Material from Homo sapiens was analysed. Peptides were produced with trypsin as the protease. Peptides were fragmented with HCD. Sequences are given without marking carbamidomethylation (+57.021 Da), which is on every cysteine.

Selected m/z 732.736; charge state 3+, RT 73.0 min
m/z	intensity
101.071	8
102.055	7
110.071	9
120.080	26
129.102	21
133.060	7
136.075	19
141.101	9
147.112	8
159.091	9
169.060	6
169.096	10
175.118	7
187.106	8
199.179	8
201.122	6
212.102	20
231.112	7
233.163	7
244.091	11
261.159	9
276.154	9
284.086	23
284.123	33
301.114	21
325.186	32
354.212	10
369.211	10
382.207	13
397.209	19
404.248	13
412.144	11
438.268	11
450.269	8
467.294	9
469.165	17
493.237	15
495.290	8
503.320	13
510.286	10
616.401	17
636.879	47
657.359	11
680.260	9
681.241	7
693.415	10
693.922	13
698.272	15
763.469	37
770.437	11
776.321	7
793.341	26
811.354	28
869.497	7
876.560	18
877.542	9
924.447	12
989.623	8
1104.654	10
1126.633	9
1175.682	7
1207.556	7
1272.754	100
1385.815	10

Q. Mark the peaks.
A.
y1 +K 147.112
y2 +E 276.154
y3 +K 404.248
y4 +V 503.320
y5 +I 616.401
y6 +F 763.469
y7 +I 876.560
y8 +I 989.623
y9 +D 1104.654
y10 +A 1175.682
y11 +P 1272.754
y11 2+ 636.879
y12 +I 1385.815
y12 2+ 693.415
b7 698.272
b8 +I 811.354
b9 +I 924.447
b12 +PAD 1207.556
y1-H2O 129.102
b2-H2O 169.060
b3-H2O 284.086
b4-H2O 412.144
b5-H2O 469.165
b7-H2O 680.260
b7-NH3 681.241
b8-H2O 793.341
a1 102.055
int(PA-CO) 141.101
int(PA) 169.096
int(PN) 212.102
int(IF-CO) 233.163
int(DQ) 244.091
int(IF) 261.159
int(PAD) 284.123
int(GDQ) 301.114
int(PNI) 325.186
int(GPNI) 382.207
int(IPAD) 397.209
int(PNII) 438.268
int(PADII) 510.286
int(PADIIF) 657.359
imm(Q) 101.071
imm(F) 120.080
y12 2+ 13C 693.922

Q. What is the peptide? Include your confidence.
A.
1. EGDQGPNIIPADIIFIVKEK (99%)

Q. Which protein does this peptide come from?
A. DnaJ homolog subfamily B member 13 (DNAJB13, P59910), residues 199 to 218.

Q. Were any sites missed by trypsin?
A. 1 in total, after K18.

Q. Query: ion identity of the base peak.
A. m/z 1272.754 corresponds to y11, i.e. the last 11 residues (PADIIFIVKEK), charge 1+.

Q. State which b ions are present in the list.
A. b7, b8, b9 and b12.